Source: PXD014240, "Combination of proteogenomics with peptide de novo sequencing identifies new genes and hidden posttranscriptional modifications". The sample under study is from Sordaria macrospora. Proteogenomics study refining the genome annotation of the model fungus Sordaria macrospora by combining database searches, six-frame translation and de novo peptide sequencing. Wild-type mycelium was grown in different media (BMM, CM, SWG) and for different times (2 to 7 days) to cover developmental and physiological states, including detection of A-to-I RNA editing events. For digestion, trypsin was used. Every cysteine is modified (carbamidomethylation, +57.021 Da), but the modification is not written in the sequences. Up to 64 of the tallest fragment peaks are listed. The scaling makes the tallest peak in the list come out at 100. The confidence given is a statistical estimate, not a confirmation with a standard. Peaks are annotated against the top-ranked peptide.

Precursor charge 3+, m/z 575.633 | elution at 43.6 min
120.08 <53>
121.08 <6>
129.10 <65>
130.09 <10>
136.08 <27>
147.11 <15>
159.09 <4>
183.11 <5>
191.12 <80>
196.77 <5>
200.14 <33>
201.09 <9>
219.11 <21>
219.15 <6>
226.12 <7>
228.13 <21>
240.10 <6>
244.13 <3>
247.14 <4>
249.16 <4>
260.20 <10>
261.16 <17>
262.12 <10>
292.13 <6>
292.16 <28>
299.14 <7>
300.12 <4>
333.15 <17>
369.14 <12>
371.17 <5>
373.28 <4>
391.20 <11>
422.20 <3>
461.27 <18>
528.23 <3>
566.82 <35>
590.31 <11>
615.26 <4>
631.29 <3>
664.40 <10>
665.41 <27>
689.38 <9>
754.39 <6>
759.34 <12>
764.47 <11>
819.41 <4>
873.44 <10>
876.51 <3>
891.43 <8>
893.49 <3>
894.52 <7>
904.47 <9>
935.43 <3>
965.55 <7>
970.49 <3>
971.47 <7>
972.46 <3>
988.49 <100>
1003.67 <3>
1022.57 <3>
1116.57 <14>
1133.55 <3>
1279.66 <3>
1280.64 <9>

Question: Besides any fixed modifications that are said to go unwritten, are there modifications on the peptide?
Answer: No reportable modification.

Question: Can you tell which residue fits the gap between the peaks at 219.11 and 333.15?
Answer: The gap equals 114.04 and corresponds to asparagine (N), which has a residue mass of 114.04.

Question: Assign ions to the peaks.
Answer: 147.11: y1 +K; 261.16: y2 +N; 461.27: y4 +SI; 590.31: y5 +E; 689.38: y6 +V; 891.43: y8 +SD; 988.49: y9 +P; 1279.66: y11 +YK; 219.11: b2 +AF; 333.15: b3 +N; 129.10: y1-18; 130.09: y1-17; 244.13: y2-17; 873.44: y8-18; 970.49: y9-18; 971.47: y9-17; 191.12: a2; 200.14: int NI-28; 228.13: int NI; 262.12: int FN; 292.16: int YK; 300.12: int PSD; 391.20: int NIY; 528.23: int PSDVE; 615.26: int PSDVES; 136.08: Y immonium

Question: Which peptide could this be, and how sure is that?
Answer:
#1 AFNIYKPSDVESINK (confidence 0.99)